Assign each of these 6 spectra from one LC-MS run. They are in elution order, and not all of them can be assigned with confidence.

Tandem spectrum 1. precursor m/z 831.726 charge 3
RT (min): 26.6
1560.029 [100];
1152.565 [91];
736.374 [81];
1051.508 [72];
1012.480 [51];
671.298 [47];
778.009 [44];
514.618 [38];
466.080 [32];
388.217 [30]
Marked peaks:
y10+ 1152.565
y6+ 736.374
y9+ 1051.508
b10+ 1012.480
b13++ 671.298
ID: SVDGQTHSTVNNTTDSLNTM(+15.99)NIK
Reliability: 60%
Lower-ranked matches: anything else (40%)

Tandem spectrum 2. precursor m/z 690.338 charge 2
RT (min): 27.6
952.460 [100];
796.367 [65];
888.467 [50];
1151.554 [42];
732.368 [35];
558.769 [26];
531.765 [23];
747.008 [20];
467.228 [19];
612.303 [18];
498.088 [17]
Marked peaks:
y8+ 952.460
y6+ 796.367
y10+ 1151.554
y6-CH4SO+ 732.368
y9-H2O++ 531.765
b5-H2O+ 467.228
ID: EVAQGVDM(+15.99)M(+15.99)IVR
Reliability: 90%

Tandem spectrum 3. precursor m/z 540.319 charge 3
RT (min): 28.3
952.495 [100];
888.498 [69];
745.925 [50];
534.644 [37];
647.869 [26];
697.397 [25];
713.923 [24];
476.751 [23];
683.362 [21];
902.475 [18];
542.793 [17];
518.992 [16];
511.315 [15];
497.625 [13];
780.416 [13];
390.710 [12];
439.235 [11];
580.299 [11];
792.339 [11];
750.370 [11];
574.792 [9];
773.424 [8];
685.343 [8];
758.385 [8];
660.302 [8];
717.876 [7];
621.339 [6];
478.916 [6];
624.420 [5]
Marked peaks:
y8+ 952.495
y8-CH4SO+ 888.498
y13++ 745.925
prec-NH3+++ 534.644
y11++ 647.869
y12++ 697.397
b13-H2O++ 713.923
y8++ 476.751
y6-H2O+ 780.416
y6-H2O++ 390.710
y5+ 685.343
y5-CH4SO+ 621.339
ID: KPVTLKPGIM(+15.99)SYLR
Reliability: 90%

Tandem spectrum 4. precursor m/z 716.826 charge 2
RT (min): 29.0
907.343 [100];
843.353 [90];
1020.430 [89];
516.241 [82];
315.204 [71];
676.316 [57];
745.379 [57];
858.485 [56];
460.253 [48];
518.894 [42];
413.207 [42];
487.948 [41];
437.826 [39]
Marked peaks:
y7+ 907.343
y7-CH4SO+ 843.353
y8+ 1020.430
y4+ 516.241
b4+ 413.207
ID: GQNLLDM(+15.99)EPEDR
Reliability: 90%

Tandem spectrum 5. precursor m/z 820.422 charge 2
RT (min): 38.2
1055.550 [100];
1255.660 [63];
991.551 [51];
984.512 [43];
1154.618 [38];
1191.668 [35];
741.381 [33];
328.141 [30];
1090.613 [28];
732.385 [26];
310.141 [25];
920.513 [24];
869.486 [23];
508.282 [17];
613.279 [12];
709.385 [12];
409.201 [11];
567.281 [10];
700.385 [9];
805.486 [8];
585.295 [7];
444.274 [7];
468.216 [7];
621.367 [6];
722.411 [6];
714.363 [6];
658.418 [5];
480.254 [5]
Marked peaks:
y9+ 1055.550
y11+ 1255.660
y9-CH4SO+ 991.551
y8+ 984.512
y10+ 1154.618
y11-CH4SO+ 1191.668
y13++ 741.381
y10-CH4SO+ 1090.613
y13-H2O++ 732.385
y8-CH4SO+ 920.513
y7+ 869.486
y4+ 508.282
y13-CH4SO++ 709.385
b6-H2O+ 567.281
y7-CH4SO+ 805.486
b6+ 585.295
b5-H2O+ 468.216
y5+ 621.367
y6+ 722.411
y6-CH4SO+ 658.418
ID: ASPETVADFTLTM(+15.99)LK
Reliability: 99%

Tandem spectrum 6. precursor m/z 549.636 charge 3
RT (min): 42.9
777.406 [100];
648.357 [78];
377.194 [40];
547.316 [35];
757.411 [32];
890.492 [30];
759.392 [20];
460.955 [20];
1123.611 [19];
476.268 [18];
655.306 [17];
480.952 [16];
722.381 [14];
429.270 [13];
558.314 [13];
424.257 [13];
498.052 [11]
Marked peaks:
y7+ 777.406
y6+ 648.357
y5+ 547.316
b7+ 757.411
y8+ 890.492
y7-H2O+ 759.392
y4+ 476.268
b4+ 429.270
b5+ 558.314
ID: TTLLEQALETAVTEK
Reliability: 99%

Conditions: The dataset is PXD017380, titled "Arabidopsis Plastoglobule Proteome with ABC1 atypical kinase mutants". The sample was taken from Arabidopsis thaliana. Sample details: strain: Col-0; time: 2.5 weeks growth; medium: soil, 16 hour photoperiod. Enzyme: trypsin. Instrument for these spectra: Q Exactive.